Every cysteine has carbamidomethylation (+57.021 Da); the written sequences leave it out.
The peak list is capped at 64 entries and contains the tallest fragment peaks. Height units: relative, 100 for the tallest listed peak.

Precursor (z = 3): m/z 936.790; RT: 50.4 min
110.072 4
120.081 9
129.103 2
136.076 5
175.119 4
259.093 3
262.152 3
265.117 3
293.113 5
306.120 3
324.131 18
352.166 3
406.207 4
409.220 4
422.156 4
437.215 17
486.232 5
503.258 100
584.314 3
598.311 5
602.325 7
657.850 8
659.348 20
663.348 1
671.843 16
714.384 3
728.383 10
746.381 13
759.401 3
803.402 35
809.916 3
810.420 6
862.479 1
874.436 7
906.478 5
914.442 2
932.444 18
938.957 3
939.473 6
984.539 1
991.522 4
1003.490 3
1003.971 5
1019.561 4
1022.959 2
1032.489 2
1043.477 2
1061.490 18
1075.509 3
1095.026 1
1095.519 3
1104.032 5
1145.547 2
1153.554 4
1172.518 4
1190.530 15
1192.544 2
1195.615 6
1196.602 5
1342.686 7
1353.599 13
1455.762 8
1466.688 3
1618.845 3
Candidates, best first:
1. GEHLPKSLEGFFIYEEEGSGVPGSSR [99%]
PTMs: none
Calculated mass: 2807.3402 Da
Bond coverage: 18 of 25
Protein: Raftlin-2 (RFTN2, Q52LD8)
Position in protein: 310-335
Precursor neutral mass: 2807.348 Da
Fragment assignments:
110.072 4 Imm-H
120.081 9 Imm-F
129.103 2 ?
136.076 5 Imm-Y
175.119 4 y(1)
259.093 3 internal EE
262.152 3 y(2)
265.117 3 internal YE-CO
293.113 5 internal YE
306.120 3 b(3)-H2O
324.131 18 b(3)
352.166 3 internal GFF
406.207 4 y(4)
409.220 4 a(4)
422.156 4 internal YEE
437.215 17 b(4)
486.232 5 y(5)-NH3
503.258 100 y(5)
584.314 3 y(6)-H2O
598.311 5 b(11)++
602.325 7 y(6)
657.850 8 ?
659.348 20 y(7)
663.348 1 ?
671.843 16 b(12)++
714.384 3 ?
728.383 10 b(13)++
746.381 13 y(8)
759.401 3 ?
803.402 35 y(9)
809.916 3 b(14)++
810.420 6 b(14)++ M+1
862.479 1 b(8)
874.436 7 b(15)++
906.478 5 ?
914.442 2 y(10)-H2O
932.444 18 y(10)
938.957 3 b(16)++
939.473 6 ?
984.539 1 ?
991.522 4 b(9)
1003.490 3 b(17)++
1003.971 5 ?
1019.561 4 ?
1022.959 2 ?
1032.489 2 ?
1043.477 2 y(11)-H2O
1061.490 18 y(11)
1075.509 3 b(19)++
1095.026 1 b(20)-H2O++
1095.519 3 b(20)-NH3++
1104.032 5 b(20)++
1145.547 2 ?
1153.554 4 b(21)++
1172.518 4 y(12)-H2O
1190.530 15 y(12)
1192.544 2 ?
1195.615 6 b(11)
1196.602 5 ?
1342.686 7 b(12)
1353.599 13 y(13)
1455.762 8 b(13)
1466.688 3 y(14)
1618.845 3 b(14)

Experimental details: The material is from Homo sapiens. Protein digestion was performed with trypsin. Fragmentation was done with HCD.